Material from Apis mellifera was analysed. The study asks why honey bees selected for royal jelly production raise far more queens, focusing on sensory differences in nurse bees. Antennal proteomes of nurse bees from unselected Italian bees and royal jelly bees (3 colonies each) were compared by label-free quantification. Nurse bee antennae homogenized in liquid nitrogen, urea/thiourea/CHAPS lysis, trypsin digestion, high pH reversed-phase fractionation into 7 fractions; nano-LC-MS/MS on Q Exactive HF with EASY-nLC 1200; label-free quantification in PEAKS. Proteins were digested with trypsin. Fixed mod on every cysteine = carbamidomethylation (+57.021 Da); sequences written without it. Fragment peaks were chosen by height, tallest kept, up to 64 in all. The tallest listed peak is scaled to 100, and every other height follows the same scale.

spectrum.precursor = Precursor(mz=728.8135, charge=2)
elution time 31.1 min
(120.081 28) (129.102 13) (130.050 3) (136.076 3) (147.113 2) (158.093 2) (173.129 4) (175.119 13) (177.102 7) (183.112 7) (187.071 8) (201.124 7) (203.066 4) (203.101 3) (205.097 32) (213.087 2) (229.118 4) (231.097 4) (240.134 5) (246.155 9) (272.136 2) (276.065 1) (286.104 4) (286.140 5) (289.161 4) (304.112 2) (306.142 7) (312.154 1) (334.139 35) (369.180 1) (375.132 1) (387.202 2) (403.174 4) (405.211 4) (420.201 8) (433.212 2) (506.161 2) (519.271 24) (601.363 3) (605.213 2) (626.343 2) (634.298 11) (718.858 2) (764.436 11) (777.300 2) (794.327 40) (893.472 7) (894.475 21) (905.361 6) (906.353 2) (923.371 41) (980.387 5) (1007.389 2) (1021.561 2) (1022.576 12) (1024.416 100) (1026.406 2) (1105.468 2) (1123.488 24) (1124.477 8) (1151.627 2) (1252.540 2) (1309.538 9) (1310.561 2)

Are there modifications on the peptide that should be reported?
No.

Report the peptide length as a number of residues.
The peptide has 12 residues.

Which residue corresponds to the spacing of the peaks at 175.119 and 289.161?
Between the peaks lies a gap of 114.042, matching asparagine (N), for which the residue mass is 114.043.

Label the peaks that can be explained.
imm F = 120.08, y1-NH3 = 158.09, internal-VT-CO = 173.13, y1 = 175.12, a2 = 177.10, internal-VT-H2O = 183.11, internal-GE = 187.07, internal-VT = 201.12, internal-TE-CO = 203.10, b2 = 205.10, internal-TE-H2O = 213.09, internal-EV = 229.12, internal-TE = 231.10, y2-NH3 = 272.14, internal-CD = 276.07, internal-GEV = 286.14, y2 = 289.16, a3 = 306.14, b3 = 334.14, internal-CDV = 375.13, y3-NH3 = 403.17, a4 = 405.21, y3 = 420.20, b4 = 433.21, y4 = 519.27, y5 = 634.30, y6-NH3 = 777.30, y6 = 794.33, y7-H2O = 905.36, y7 = 923.37, y8-NH3 = 1007.39, y8 = 1024.42, y9-H2O = 1105.47, y9 = 1123.49, y11 = 1309.54

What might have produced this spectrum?
FGEVTECDVMNR
How sure: almost certain
Likely co-fragmented peptide: SDTEKEYILEAR, charge 2, m/z 727.36; its peaks: b2 = 203.07, y2 = 246.16, b3 = 304.11, y5 = 601.36, y7 = 893.47, y8 = 1021.56